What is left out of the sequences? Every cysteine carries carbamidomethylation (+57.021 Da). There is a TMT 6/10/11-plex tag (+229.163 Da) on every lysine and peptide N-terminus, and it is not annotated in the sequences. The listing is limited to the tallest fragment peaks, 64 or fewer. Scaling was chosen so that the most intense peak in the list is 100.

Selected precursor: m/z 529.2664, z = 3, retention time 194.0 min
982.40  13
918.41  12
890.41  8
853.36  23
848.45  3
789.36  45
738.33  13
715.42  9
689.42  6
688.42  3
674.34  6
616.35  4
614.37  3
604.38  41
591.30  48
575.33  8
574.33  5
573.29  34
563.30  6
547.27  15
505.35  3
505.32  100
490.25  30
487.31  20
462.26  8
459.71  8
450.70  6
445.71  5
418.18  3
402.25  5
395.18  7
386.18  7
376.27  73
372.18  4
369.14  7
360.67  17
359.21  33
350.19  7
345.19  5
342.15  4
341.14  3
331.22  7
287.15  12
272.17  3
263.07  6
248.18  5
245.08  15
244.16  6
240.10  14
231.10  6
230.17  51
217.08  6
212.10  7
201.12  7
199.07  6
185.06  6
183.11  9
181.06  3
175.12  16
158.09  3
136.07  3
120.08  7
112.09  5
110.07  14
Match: EMTM[Oxidation]DEVEK
Certainty: 0.99
Modified residues: oxidation on M4
Molecular formula: C60[13C]8H114N12[15N]2O24S2
Calculated mass: 1584.7781 Da
Error: -0.5 ppm
Matched intensity: 70%
Bonds covered: 8 of 8
Protein's organism: Chlamydomonas reinhardtii
Order taken from the database: none
Marked peaks: 217.08: int DE-CO; 230.17: tag ion; 244.16: y2-H2O^2; 245.08: int DE; 263.07: int M[Oxidation]D; 331.22: a1; 359.21: b1; 376.27: y1; 462.26: a2; 487.31: y2-H2O; 490.25: b2; 505.32: y2; 563.30: a3; 573.29: b3-H2O; 591.30: b3; 604.38: y3; 674.34: b4-CH4SO; 715.42: y4-H2O; 738.33: b4; 789.36: b5-CH4SO; 848.45: y5; 853.36: b5; 918.41: b6-CH4SO; 982.40: b6

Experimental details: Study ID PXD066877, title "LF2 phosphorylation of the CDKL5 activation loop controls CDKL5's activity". The sample originates from Chlamydomonas reinhardtii. Sample conditions: method: TMT 6-plex, Q Exactive Plus. Protease for the digest: trypsin. The fragmentation method was HCD.